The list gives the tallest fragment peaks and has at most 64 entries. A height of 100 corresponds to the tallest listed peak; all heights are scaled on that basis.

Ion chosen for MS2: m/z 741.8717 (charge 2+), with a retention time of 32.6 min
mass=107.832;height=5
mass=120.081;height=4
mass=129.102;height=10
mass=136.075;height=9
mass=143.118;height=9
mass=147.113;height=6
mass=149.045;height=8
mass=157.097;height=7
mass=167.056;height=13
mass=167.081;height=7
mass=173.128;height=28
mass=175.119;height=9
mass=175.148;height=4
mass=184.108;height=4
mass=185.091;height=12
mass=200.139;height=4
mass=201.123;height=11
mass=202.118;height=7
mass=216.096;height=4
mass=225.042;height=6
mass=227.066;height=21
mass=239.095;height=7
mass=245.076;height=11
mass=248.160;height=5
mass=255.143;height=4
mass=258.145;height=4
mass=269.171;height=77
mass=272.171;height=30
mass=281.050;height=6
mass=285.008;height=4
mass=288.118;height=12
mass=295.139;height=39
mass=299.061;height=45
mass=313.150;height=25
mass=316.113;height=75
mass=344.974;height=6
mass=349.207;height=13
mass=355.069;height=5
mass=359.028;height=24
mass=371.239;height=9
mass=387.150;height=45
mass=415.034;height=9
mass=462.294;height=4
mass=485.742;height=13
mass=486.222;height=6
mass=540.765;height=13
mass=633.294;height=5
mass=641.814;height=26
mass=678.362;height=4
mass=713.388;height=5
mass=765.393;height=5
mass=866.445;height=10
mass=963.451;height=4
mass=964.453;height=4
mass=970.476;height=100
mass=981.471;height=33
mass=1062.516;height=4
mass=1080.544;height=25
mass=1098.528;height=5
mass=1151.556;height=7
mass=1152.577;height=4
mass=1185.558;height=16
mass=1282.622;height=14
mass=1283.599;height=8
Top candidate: SLPSQPC(+57.02)NEVVPR, probability 99%
Mods: carbamidomethylation on C7
Chemical formula: C62H103N19O21S
Calculated mass: 1481.7297 Da
Error: -0.5 ppm
Explained intensity: 37%
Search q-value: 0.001
Precursor neutral mass: 1481.729 Da
Order taken from the database: S1-L2, P6-C7, N8-V10
Ion assignments:
- 173.128: a2
- 175.119: y1
- 201.123: b2
- 255.143: y2-NH3
- 272.171: y2
- 295.139: PSQ-H2O internal
- 313.150: PSQ internal
- 371.239: y3
- 485.742: y8^2
- 540.765: y9-H2O^2
- 633.294: y11-NH3^2
- 641.814: y11^2
- 713.388: y6
- 970.476: y8
- 1098.528: y9
- 1185.558: y10
- 1282.622: y11

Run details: Runs compare knockout and wild-type samples across two acquisition batches. The later batch pairs liver and lung samples from individual knockout and wild-type animals; the earlier batch splits samples into H and L groups. The sample: material: lung. The digestion used trypsin. Tandem mass spectra were obtained by HCD.